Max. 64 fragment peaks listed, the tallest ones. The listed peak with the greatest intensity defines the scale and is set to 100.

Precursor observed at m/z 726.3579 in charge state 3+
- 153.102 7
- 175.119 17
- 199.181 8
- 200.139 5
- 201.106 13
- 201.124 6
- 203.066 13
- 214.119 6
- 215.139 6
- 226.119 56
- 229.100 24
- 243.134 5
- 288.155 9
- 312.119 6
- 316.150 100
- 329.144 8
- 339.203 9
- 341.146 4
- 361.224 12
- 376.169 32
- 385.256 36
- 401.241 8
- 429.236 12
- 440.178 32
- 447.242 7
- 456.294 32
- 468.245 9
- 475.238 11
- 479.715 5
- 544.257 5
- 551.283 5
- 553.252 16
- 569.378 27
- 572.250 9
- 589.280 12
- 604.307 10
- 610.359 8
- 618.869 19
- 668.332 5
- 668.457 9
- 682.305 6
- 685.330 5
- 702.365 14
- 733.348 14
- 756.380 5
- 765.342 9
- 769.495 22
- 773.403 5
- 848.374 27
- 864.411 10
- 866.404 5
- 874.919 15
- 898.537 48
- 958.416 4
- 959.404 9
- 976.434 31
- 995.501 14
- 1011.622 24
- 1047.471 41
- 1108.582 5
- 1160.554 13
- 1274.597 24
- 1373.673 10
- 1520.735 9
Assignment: SDLIPMFVNLAQDEQDSVR
Est. probability: 0.99
Could also be: none
Elemental formula: C93H149N25O33S
Calculated mass: 2176.0470 Da
Cleavages seen: 13 of 18
Source protein: Protein phosphatase PP2A regulatory subunit A (PSYICH_LOCUS15437, A0A9P0D5U4)
Position in protein: 205-223
Neutral mass: 2176.052 Da
Assignments:
- 153.102 7 "?"
- 175.119 17 "y1"
- 199.181 8 "?"
- 200.139 5 "?"
- 201.106 13 "?"
- 201.124 6 "?"
- 203.066 13 "b2"
- 214.119 6 "?"
- 215.139 6 "?"
- 226.119 56 "?"
- 229.100 24 "?"
- 243.134 5 "?"
- 288.155 9 "a3"
- 312.119 6 "?"
- 316.150 100 "b3"
- 329.144 8 "?"
- 339.203 9 "?"
- 341.146 4 "?"
- 361.224 12 "?"
- 376.169 32 "internal-PMF"
- 385.256 36 "?"
- 401.241 8 "a4"
- 429.236 12 "b4"
- 440.178 32 "?"
- 447.242 7 "?"
- 456.294 32 "?"
- 468.245 9 "?"
- 475.238 11 "internal-PMFV"
- 479.715 5 "y8-H2O²⁺"
- 544.257 5 "?"
- 551.283 5 "?"
- 553.252 16 "?"
- 569.378 27 "?"
- 572.250 9 "?"
- 589.280 12 "internal-PMFVN"
- 604.307 10 "y5"
- 610.359 8 "?"
- 618.869 19 "?"
- 668.332 5 "?"
- 668.457 9 "?"
- 682.305 6 "?"
- 685.330 5 "?"
- 702.365 14 "internal-PMFVNL"
- 733.348 14 "y6"
- 756.380 5 "?"
- 765.342 9 "?"
- 769.495 22 "?"
- 773.403 5 "?"
- 848.374 27 "y7"
- 864.411 10 "?"
- 866.404 5 "y15-NH3²⁺"
- 874.919 15 "y15²⁺"
- 898.537 48 "?"
- 958.416 4 "y8-H2O"
- 959.404 9 "y8-NH3"
- 976.434 31 "y8"
- 995.501 14 "?"
- 1011.622 24 "?"
- 1047.471 41 "y9"
- 1108.582 5 "?"
- 1160.554 13 "y10"
- 1274.597 24 "y11"
- 1373.673 10 "y12"
- 1520.735 9 "y13"

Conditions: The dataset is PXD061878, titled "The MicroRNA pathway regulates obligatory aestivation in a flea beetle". The sample under study is from Psylliodes chrysocephalus. The sample: material: whole body, adult females (pool of 4). The proteins were cleaved with trypsin. Measured on Q Exactive (HCD).